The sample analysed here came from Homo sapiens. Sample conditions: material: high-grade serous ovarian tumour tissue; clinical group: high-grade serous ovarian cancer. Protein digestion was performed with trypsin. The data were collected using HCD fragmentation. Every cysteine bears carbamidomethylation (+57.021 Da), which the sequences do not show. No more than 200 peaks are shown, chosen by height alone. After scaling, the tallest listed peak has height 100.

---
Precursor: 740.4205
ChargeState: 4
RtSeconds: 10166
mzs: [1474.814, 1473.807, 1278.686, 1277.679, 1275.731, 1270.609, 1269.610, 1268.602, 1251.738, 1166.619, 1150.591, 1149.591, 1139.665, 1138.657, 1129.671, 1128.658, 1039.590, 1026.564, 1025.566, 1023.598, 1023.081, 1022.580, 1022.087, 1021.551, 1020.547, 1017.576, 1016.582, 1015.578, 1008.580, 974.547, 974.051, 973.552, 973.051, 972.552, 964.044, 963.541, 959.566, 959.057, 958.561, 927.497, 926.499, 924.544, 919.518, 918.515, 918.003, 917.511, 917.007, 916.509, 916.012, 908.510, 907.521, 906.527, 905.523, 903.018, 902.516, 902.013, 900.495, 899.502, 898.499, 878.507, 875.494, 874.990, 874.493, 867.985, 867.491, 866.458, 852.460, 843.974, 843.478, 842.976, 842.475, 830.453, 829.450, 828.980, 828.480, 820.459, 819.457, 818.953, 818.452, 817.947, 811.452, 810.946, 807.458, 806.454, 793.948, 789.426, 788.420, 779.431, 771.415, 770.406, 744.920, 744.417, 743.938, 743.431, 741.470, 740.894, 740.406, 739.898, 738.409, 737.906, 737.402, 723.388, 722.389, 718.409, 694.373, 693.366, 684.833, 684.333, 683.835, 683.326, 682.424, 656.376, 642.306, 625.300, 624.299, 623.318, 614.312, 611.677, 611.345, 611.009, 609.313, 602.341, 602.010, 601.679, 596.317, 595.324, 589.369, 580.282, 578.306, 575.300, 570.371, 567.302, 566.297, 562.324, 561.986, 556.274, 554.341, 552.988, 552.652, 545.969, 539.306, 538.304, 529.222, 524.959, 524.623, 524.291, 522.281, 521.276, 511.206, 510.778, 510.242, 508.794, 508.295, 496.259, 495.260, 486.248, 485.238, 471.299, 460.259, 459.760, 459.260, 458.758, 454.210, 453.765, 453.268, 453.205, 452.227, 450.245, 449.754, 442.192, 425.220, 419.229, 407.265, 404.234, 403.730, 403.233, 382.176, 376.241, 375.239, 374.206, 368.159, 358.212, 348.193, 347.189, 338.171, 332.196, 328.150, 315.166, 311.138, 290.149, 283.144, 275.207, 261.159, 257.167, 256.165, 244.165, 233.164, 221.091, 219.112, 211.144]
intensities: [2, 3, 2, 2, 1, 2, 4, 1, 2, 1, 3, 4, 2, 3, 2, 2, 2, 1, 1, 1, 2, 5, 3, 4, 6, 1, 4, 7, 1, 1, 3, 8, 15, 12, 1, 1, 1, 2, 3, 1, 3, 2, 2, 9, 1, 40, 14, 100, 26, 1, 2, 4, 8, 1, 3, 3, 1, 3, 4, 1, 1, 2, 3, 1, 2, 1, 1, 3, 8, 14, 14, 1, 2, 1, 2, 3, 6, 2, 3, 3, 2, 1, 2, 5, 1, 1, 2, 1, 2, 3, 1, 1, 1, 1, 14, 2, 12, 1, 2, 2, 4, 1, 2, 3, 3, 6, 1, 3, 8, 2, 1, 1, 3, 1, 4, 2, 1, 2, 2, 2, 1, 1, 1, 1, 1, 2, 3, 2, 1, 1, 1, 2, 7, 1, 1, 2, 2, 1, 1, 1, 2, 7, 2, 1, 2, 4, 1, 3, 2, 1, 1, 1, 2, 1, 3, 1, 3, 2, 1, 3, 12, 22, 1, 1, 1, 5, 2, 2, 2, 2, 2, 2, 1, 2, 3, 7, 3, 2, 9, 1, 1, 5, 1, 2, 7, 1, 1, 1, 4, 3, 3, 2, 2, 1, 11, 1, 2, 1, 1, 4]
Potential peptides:
  KGEHQILVDEKPVPIFLVPTENSIKK 99%
Mods: none
Monoisotopic mass: 2957.6590 Da
Protein: E3 ubiquitin-protein ligase DTX3L (DTX3L, Q8TDB6)
Position in protein: 70-95
Organism: Homo sapiens
Residues the ladder does not order: K1-E3, P12-V13, N22-I24
Peak annotations:
211.144,int. PI
233.164,int. IF-CO
261.159,int. IF
275.207,y2+
315.166,b3+
328.150,int. PTE
347.189,b6++
358.212,int. PIF
403.730,b7++
404.234,b7++ M+1
407.265,int. PVPI
442.192,int. PTEN
449.754,y8-H2O++
450.245,y8-NH3++
452.227,b4+
453.268,b8++
458.758,y8++
459.260,y8++ M+1
459.760,y8++ M+2
460.259,y8++ M+3
471.299,int. PIFL
508.295,y9++
508.794,y9++ M+1
510.778,b9++
524.291,b14+++
524.623,b14+++ M+1
524.959,b14+++ M+2
529.222,int. PTENS
561.986,b15+++
562.324,b15+++ M+1
566.297,b10-H2O++
575.300,b10++
580.282,b5+
589.369,y5+
611.009,b16+++
611.345,b16+++ M+1
611.677,b16+++ M+2
642.306,int. PTENSI
693.366,b6+
694.373,b6+ M+1
718.409,y6+
737.402,b13++
737.906,b13++ M+1
738.409,b13++ M+2
743.431,y13++
743.938,y13++ M+1
806.454,b7+
807.458,b7+ M+1
819.457,y7+
820.459,y7+ M+1
842.475,b15++
842.976,b15++ M+1
843.478,b15++ M+2
843.974,b15++ M+3
898.499,y8-H2O+
899.502,y8-H2O+ M+1
905.523,b8+
906.527,b8+ M+1
916.012,b16++
916.509,y8+
917.511,y8+ M+1
918.515,y8+ M+2
919.518,y8+ M+3
963.541,b17-H2O++
964.044,b17-H2O++ M+1
972.552,b17++
973.051,b17++ M+1
973.552,b17++ M+2
974.051,b17++ M+3
1015.578,y9+
1016.582,y9+ M+1
1020.547,b9+
1021.551,b9+ M+1
1022.087,b18++
1022.580,b18++ M+1
1023.081,b18++ M+2
1128.658,y10+
1129.671,y10+ M+1
1149.591,b10+
1150.591,b10+ M+1
1275.731,y11+
1277.679,b11+
1278.686,b11+ M+1
1473.807,b13+
1474.814,b13+ M+1